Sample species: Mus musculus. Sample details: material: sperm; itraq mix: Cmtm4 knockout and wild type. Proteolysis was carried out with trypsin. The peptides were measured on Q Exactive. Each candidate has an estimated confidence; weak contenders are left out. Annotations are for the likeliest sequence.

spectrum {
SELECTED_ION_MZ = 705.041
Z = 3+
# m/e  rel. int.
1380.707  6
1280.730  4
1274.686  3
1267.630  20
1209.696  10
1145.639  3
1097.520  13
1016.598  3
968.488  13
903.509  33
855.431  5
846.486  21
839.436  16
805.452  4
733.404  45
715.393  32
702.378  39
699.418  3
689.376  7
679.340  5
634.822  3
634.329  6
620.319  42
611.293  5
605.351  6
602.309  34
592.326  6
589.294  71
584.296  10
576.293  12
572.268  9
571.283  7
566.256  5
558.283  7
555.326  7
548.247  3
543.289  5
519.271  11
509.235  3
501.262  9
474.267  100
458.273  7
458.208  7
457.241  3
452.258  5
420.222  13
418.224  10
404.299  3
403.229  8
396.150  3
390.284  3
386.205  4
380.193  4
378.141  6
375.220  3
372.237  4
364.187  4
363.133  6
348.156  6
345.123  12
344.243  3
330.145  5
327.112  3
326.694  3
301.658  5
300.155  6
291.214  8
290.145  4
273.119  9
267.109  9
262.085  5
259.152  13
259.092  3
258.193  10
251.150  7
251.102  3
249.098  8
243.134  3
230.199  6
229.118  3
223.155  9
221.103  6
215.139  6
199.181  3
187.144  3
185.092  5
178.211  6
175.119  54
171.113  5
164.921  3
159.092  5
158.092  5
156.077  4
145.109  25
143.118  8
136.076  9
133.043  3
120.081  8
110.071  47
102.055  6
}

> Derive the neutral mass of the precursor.
With 1.00728 as the proton mass, (m/z − 1.00728) × 3 = 2112.101 Da.

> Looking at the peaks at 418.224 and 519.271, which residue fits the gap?
The gap amounts to 101.047; the matching residue is threonine (T) at residue mass 101.048.

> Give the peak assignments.
175.119 y1 +R
290.145 y2 +D
403.229 y3 +L
474.267 y4 +A
589.294 y5 +N(+0.98)
702.378 y6 +L
839.436 y7 +H
420.222 y7^2
968.488 y8 +E
1097.520 y9 +E
1267.630 y11 +GL
1380.707 y12 +I
258.193 b1 +(+144.10)-I
418.224 b2 +C(+57.02)
519.271 b3 +T
620.319 b4 +T
733.404 b5 +L
846.486 b6 +I
903.509 b7 +G
1016.598 b8 +L
1145.639 b9 +E
1274.686 b10 +E
158.092 y1-NH3
273.119 y2-NH3
386.205 y3-NH3
457.241 y4-NH3
571.283 y5-H2O
572.268 y5-NH3
501.262 b3-H2O
602.309 b4-H2O
715.393 b5-H2O
230.199 a1
592.326 a4
143.118 internal IG-CO
171.113 internal IG
187.144 internal TL-CO
215.139 internal TL
223.155 internal HL-CO
229.118 internal LN(+0.98)
243.134 internal LE
249.098 internal EH-H2O
251.150 internal HL
259.092 internal EE
262.085 internal C(+57.02)T
267.109 internal EH
300.155 internal GLE
345.123 internal C(+57.02)TT-H2O
363.133 internal C(+57.02)TT
378.141 internal EEH-H2O
380.193 internal EHL
396.150 internal EEH
509.235 internal LEEH
102.055 imm E
110.071 imm H
133.043 imm C(cam)
145.109 cleaved tag

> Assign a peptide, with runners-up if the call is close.
(+144.10)-IC(+57.02)TTLIGLEEHLN(+0.98)ALDR [99%]

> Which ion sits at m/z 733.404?
The peak at m/z 733.404 is assigned to b5, which represents the first 5 residues (ICTTL), charge 1+.

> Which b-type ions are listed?
b1, b2, b3, b4, b5, b6, b7, b8, b9 and b10.

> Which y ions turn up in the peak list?
y1, y2, y3, y4, y5, y6, y7, y8, y9, y11 and y12.